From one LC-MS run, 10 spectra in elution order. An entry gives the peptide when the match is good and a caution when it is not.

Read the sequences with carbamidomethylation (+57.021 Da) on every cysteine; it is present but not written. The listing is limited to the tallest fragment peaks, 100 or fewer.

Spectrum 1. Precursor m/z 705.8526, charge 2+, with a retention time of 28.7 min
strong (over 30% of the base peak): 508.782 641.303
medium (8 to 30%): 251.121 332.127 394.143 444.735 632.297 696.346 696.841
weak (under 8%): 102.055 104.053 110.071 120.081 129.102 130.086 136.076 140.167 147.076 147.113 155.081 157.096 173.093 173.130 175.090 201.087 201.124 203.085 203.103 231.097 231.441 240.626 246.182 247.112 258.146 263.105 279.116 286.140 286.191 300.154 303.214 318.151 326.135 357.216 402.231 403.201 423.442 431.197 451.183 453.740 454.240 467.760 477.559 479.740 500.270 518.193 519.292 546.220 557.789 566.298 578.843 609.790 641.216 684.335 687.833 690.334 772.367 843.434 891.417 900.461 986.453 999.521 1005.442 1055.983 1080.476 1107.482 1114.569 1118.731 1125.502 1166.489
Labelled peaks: 102.06 imm E; 104.05 imm M; 120.08 imm F; 129.10 y1-H2O; 130.09 y1-NH3; 147.11 y1; 251.12 a2; 279.12 b2; 286.19 y2-NH3; 303.21 y2; 394.14 b3; 402.23 y6^2+; 500.27 y9-NH3^2+; 508.78 y9^2+; 519.29 y4; 557.79 y10-NH3^2+; 566.30 y10^2+; 632.30 b11^2+; 696.35 precursor-H2O^2+; 696.84 precursor-NH3^2+; 843.43 y7-NH3; 891.42 b8; 900.46 y8-NH3; 999.52 y9-NH3; 1107.48 b10; 1114.57 y10-NH3
Top candidate: MFDVGGQRSERK with an M+1 precursor - near certain, 99%
Precursor neutral mass: 1409.691 Da (M+1 peak)
Order taken from the database: M1-F2, V4-G6, Q7-R8, S9-E10

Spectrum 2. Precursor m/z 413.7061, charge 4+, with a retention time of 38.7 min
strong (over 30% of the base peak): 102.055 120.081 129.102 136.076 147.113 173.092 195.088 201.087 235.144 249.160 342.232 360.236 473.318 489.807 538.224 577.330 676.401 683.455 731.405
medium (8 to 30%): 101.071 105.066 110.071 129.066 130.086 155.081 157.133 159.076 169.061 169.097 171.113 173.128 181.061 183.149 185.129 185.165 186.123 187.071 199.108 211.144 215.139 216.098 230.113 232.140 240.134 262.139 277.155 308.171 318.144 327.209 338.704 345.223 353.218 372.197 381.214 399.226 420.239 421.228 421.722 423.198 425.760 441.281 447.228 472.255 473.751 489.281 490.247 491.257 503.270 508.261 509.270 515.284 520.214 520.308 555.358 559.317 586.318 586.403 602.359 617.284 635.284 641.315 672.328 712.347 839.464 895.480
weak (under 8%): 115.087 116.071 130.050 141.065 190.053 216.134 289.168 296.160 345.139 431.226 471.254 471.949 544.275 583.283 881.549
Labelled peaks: 101.07 imm Q; 102.06 imm E; 110.07 imm H; 129.10 y1-H2O; 130.09 y1-NH3; 147.11 y1; 186.12 y2-H2O; 195.09 b2; 308.17 b3; 318.14 b6^2+; 345.14 int(SQE); 360.24 y3; 372.20 y10^3+; 421.23 y7-H2O^2+; 421.72 y7-NH3^2+; 423.20 b4; 472.26 y4-NH3; 473.75 y8^2+; 489.28 y4; 509.27 y9^2+; 520.21 b5-H2O; 538.22 b5; 602.36 y5; 635.28 b6; 731.41 y6
Top candidate: GHLDDPASQEIERGK - near certain, 99%
Mass error: -0.5 ppm
Organism: Homo sapiens
Precursor neutral mass: 1650.795 Da
Cleavage: one end was not made by the enzyme
Order taken from the database: G1-H2, S8-Q9, R13-G14

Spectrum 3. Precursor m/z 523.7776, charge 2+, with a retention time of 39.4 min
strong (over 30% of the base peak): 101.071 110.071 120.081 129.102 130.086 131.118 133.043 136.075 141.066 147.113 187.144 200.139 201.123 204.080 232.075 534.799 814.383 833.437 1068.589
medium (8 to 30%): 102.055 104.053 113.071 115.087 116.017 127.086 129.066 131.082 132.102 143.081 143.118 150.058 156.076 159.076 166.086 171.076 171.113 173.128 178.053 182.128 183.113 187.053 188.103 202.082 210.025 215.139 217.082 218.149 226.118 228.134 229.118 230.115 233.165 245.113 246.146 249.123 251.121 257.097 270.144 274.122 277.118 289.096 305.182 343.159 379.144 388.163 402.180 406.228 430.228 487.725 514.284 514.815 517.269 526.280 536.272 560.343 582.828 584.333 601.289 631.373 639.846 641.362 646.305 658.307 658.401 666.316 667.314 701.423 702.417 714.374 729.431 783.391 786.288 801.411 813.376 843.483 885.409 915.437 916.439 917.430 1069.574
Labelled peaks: 101.07 imm Q; 132.10 y1; 228.13 y2-H2O; 229.12 y2-NH3; 246.15 y2; 601.29 b5; 714.37 b6; 783.39 b7-H2O; 801.41 b7; 915.44 b8
Top candidate: KTQDQISNI - toss-up, 55%
Precursor neutral mass: 1045.541 Da

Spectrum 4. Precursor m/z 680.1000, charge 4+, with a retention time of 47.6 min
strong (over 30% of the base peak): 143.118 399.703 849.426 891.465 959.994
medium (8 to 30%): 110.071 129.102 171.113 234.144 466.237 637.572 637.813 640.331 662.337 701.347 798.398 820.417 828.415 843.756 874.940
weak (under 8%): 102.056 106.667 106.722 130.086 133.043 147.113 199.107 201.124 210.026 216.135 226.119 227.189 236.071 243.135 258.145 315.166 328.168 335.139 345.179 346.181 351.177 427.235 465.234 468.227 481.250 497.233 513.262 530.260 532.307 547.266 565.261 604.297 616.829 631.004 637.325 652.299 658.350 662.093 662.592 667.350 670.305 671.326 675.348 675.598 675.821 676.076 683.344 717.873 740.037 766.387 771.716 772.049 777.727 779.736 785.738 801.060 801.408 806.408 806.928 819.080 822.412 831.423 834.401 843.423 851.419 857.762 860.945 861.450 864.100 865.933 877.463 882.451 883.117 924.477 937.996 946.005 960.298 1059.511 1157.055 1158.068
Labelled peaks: 102.06 imm E; 110.07 imm H; 129.10 y1-H2O; 130.09 y1-NH3; 143.12 a2; 147.11 y1; 171.11 b2; 216.14 y2-H2O; 234.14 y2; 258.15 b3; 315.17 b4; 345.18 y3-H2O; 351.18 y7^2+; 399.70 y8^2+; 468.23 y9^2+; 547.27 y5; 565.26 int(PPGPSE); 604.30 y6; 637.33 y26^4+; 637.57 y26^4+ isotope; 640.33 b20^3+; 662.09 y27^4+; 675.35 precursor-H2O^4+; 675.60 precursor-NH3^4+; 701.35 y7; 740.04 y22^3+; 777.73 y23^3+; 798.40 y8; 801.41 y24^3+; 820.42 y25^3+; 828.42 b26^3+; 849.43 y26^3+; 882.45 y27^3+; 891.47 b19^2+; 959.99 b20^2+
Top candidate: AVSGAIVAQRGPGRSASSEHPPGPSESK with an M+1 precursor - near certain, 99%
Organism: Homo sapiens
Precursor neutral mass: 2716.371 Da (M+1 peak)
Order taken from the database: V7-E19, P24-E26

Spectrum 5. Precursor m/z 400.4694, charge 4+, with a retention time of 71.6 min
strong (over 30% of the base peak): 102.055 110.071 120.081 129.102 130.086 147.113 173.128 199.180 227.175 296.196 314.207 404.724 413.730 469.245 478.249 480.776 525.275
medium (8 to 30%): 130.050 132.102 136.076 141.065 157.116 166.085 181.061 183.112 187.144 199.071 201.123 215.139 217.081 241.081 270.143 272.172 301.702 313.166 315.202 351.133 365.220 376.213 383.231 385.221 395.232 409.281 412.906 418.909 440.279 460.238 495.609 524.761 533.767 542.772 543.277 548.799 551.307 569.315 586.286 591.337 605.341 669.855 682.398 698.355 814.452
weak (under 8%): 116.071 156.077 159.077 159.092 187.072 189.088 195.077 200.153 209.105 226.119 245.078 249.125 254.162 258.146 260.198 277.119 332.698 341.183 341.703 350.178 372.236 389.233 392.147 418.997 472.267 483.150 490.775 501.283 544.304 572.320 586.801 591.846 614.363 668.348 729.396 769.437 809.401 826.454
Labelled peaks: 102.06 imm E; 110.07 imm H; 129.10 y1-H2O; 130.09 y1-NH3; 147.11 y1; 199.18 a2; 227.18 b2; 258.15 int(GSL); 296.20 b3-H2O; 314.21 b3; 332.70 y5-H2O^2+; 341.70 y5^2+; 376.21 y6-H2O^2+; 385.22 y6^2+; 404.72 y7-H2O^2+; 409.28 b4-H2O; 413.73 y7^2+; 469.25 y8-H2O^2+; 478.25 y8^2+; 533.77 y9-H2O^2+; 542.77 y9^2+; 543.28 y9^2+ isotope; 551.31 y4-H2O; 569.32 y4; 586.29 y10^2+; 682.40 y5; 769.44 y6; 826.45 y7
Top candidate: ILSLSEEGSLERHK with an M+1 precursor - near certain, 99%
Organism: Homo sapiens
Precursor neutral mass: 1597.848 Da (M+1 peak)
Order taken from the database: E11-H13

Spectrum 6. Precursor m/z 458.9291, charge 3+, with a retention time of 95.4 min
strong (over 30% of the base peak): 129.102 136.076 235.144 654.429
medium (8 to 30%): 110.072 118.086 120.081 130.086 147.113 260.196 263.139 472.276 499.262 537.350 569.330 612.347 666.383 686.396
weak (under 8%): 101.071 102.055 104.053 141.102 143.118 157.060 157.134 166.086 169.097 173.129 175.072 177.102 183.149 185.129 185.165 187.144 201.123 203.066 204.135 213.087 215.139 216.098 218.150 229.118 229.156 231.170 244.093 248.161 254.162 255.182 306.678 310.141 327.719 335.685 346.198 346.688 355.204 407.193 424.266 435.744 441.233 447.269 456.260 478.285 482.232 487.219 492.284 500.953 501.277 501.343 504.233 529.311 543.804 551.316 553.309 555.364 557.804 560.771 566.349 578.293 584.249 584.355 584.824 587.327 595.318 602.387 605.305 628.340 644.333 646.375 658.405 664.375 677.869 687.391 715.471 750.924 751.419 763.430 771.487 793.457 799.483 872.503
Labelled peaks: 102.06 imm E; 129.10 y1-H2O; 130.09 y1-NH3; 147.11 y1; 216.10 a2; 244.09 b2; 260.20 y2; 306.68 b5^2+; 310.14 int(PPD); 346.20 b6-H2O^2+; 346.69 b6-NH3^2+; 355.20 b6^2+; 407.19 int(PPPD); 472.28 y4; 482.23 b4-NH3; 499.26 b4; 551.32 y5-H2O; 566.35 y10^2+; 569.33 y5; 584.36 a5; 595.32 b5-NH3; 612.35 b5; 666.38 y6; 763.43 y7
Top candidate: NEVRLPPPPDIK - near certain, 99%
Mass error: -0.9 ppm
Organism: Homo sapiens
Precursor neutral mass: 1373.765 Da
Cleavage: one end was not made by the enzyme
Order taken from the database: N1-E2, V3-R4, P9-D10

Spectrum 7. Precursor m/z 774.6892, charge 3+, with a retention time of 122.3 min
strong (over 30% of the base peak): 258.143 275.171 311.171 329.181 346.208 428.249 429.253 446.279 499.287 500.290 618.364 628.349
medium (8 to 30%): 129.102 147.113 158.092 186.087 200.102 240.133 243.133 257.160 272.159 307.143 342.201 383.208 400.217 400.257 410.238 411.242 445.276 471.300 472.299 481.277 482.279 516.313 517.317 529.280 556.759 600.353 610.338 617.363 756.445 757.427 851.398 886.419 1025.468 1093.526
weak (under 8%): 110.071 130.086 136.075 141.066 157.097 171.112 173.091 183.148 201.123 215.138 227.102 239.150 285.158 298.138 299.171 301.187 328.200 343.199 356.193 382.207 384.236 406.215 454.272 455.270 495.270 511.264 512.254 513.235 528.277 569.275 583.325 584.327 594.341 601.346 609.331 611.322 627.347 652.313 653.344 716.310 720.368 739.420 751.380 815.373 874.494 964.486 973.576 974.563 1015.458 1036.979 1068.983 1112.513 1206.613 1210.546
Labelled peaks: 110.07 imm H; 129.10 y1-H2O; 130.09 y1-NH3; 136.08 imm Y; 147.11 y1; 158.09 a2; 186.09 b2; 307.14 y2; 406.22 y3; 556.76 y9^2+; 569.28 y4; 652.31 y5-CH4SO; 716.31 y5; 751.38 y6-CH4SO; 815.37 y6; 886.42 y7; 1015.46 y8; 1068.98 y18^2+; 1112.51 y9; 1210.55 b11
Top candidate: NAPIFHVNSDDPEAVM[Oxidation]YVCK - very likely, 90%
Mass error: +0.1 ppm
Organism: Homo sapiens
Precursor neutral mass: 2321.046 Da
Cleavage: one end was not made by the enzyme
Order taken from the database: N1-A2, P3-D11

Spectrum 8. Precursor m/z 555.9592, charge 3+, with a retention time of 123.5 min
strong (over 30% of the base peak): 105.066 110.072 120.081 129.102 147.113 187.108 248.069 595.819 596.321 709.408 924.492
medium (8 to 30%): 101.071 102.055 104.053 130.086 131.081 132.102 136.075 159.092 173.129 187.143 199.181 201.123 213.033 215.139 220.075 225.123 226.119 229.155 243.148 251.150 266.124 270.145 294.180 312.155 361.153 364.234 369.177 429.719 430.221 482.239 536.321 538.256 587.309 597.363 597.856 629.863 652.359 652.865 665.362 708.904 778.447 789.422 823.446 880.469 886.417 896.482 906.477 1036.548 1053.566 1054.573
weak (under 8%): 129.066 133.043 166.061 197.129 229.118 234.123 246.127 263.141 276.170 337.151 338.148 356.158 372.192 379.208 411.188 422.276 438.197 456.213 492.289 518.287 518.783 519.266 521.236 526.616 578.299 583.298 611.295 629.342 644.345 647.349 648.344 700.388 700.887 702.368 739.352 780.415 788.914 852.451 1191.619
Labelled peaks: 101.07 imm Q; 102.06 imm E; 110.07 imm H; 120.08 imm F; 129.10 y1-H2O; 130.09 y1-NH3; 133.04 imm C(cam); 147.11 y1; 220.08 a2; 248.07 b2; 276.17 y2-H2O; 294.18 y2; 361.15 b3; 364.23 int(LLH); 379.21 int(LHQ); 422.28 y3; 492.29 int(LLHQ); 518.29 y8-H2O^2+; 536.32 y4; 583.30 a5; 587.31 y9-NH3^2+; 595.82 y9^2+; 596.32 y9^2+ isotope; 611.30 b5; 647.35 y5-H2O; 652.36 y10^2+; 652.87 y10^2+ isotope; 665.36 y5; 700.39 y11-NH3^2+; 700.89 y11-NH3^2+ isotope; 708.90 y11^2+; 709.41 y11^2+ isotope; 739.35 b6; 778.45 y6; 788.91 y12^2+; 789.42 y12^2+ isotope; 886.42 b7; 1036.55 y8-NH3; 1053.57 y8; 1054.57 y8 isotope
Top candidate: SCLLHQFIENKFK with an M+2 precursor - near certain, 99%
Organism: Homo sapiens
Precursor neutral mass: 1664.856 Da (M+2 peak)
Order taken from the database: none

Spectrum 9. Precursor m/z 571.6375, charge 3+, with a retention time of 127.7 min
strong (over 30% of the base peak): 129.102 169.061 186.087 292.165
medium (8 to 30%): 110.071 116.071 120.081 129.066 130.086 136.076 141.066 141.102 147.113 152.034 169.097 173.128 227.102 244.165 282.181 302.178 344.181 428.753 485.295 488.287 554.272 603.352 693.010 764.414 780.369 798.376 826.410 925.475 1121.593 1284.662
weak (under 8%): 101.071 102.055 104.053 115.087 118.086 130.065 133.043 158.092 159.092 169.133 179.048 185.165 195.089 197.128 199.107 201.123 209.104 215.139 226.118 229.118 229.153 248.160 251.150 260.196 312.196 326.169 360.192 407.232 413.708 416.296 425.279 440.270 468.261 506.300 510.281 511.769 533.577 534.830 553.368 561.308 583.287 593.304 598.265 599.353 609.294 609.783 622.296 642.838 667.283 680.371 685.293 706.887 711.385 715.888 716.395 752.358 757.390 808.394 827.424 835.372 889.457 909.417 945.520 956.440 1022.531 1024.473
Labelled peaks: 101.07 imm Q; 116.07 y1; 136.08 imm Y; 158.09 a2; 159.09 imm W; 169.06 b2-NH3; 186.09 b2; 244.17 y2; 282.18 int(PAL); 302.18 y5^2+; 360.19 int(PVY); 407.23 y3; 468.26 int(PALW); 488.29 y4-H2O; 506.30 y4; 583.29 int(PALWD); 603.35 y5; 680.37 y11^2+; 706.89 y12-H2O^2+; 711.39 int(PALWDK); 715.89 y12^2+; 716.40 y12^2+ isotope; 764.41 y13^2+
Top candidate: GQPALWDKDVPVYKP - near certain, 99%
Mass error: -1.6 ppm
Organism: Homo sapiens
Precursor neutral mass: 1711.891 Da
Cleavage: one end was not made by the enzyme
Order taken from the database: G1-Q2, L5-V10

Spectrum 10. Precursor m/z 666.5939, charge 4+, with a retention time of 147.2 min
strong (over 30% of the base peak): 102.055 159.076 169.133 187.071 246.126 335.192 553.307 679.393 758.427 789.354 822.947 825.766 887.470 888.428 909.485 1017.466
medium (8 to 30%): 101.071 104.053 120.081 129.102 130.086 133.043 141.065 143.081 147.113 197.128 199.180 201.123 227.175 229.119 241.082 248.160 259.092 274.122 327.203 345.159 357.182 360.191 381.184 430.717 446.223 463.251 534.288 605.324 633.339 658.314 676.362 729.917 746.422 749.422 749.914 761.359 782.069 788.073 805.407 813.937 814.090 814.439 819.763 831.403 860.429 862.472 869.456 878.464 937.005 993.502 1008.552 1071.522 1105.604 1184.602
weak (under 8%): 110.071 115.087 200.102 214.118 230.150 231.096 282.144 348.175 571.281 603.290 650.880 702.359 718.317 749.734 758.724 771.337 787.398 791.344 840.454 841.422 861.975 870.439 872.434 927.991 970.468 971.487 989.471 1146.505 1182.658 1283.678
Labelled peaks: 101.07 imm Q; 102.06 imm E; 104.05 imm M; 115.09 int(AA-CO); 129.10 y1-H2O; 130.09 y1-NH3; 143.08 int(AA); 147.11 y1; 159.08 a2; 187.07 b2; 199.18 int(LL-CO); 200.10 int(AQ); 201.12 int(LD-CO); 214.12 int(AAA); 227.18 int(LL); 229.12 int(LD); 230.15 y2-H2O; 231.10 int(EE-CO); 241.08 int(EE-H2O); 248.16 y2; 259.09 int(EE); 282.14 b3-H2O; 335.19 y3; 446.22 y4-NH3; 463.25 y4; 534.29 y5; 571.28 b5; 605.32 y6; 650.88 y12^2+; 658.31 b6; 676.36 y7; 679.39 y13^2+; 729.92 y14^2+; 749.42 y15-H2O^2+; 749.73 y21^3+; 749.91 y15-NH3^2+; 758.43 y15^2+; 761.36 a7; 771.34 b7-H2O; 787.40 y8-H2O; 788.07 y22^3+; 789.35 b7; 805.41 y8; 813.94 y16-H2O^2+; 814.44 y16-NH3^2+; 822.95 y16^2+; 825.77 y23^3+; 860.43 a8; 872.43 b16^2+; 878.46 y17-H2O^2+; 887.47 y17^2+; 888.43 b8; 927.99 y18-H2O^2+; 937.01 y18^2+; 989.47 a9; 993.50 b18^2+; 1017.47 b9; 1146.51 b10
Top candidate: DALDRSMVEEGTGLRLLEAAAQSTK with an M+2 precursor - near certain, 99%
Organism: Homo sapiens
Precursor neutral mass: 2662.346 Da (M+2 peak)
Order taken from the database: D1-A2, L14-L16

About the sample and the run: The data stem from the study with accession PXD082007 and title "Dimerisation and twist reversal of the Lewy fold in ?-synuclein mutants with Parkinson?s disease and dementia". Organism(s): Homo sapiens. Protease: trypsin. Spectra were acquired by HCD fragmentation.